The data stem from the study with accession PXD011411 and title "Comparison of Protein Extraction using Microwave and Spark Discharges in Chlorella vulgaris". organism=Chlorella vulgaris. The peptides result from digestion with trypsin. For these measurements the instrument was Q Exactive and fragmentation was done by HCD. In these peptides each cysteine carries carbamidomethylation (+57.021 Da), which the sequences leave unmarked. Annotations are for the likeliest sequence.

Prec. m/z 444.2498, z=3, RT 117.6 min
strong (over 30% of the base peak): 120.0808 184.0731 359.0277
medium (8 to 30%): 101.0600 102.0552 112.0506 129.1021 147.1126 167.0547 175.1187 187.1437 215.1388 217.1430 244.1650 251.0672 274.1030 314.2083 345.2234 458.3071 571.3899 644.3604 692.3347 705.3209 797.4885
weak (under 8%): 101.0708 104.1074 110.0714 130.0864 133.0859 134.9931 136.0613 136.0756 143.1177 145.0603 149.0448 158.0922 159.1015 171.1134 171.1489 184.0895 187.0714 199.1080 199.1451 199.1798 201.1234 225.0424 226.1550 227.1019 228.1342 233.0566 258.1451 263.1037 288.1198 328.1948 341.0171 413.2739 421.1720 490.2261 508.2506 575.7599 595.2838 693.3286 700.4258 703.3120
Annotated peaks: 175.1187 y1 +R; 345.2234 y3 +GI; 458.3071 y4 +L; 571.3899 y5 +L; 700.4258 y6 +E; 797.4885 y7 +P; 201.1234 b2 +IS; 258.1451 b3 +G; 158.0922 y1-NH3; 328.1948 y3-NH3; 274.1030 internal-SGE; 421.1720 internal-SGEF; 102.0552 E immonium; 120.0808 F immonium
Proposed peptide: ISGEFPELLGIR
Reliability: near certain
Theoretical neutral mass: 1329.7293 Da
Share of listed intensity explained: 25%
Cleavages seen: 8 of 11
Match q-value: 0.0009
Observed mass: 1329.728 Da
Residues whose order the peaks leave open: I1-S2, E4-F5, G10-I11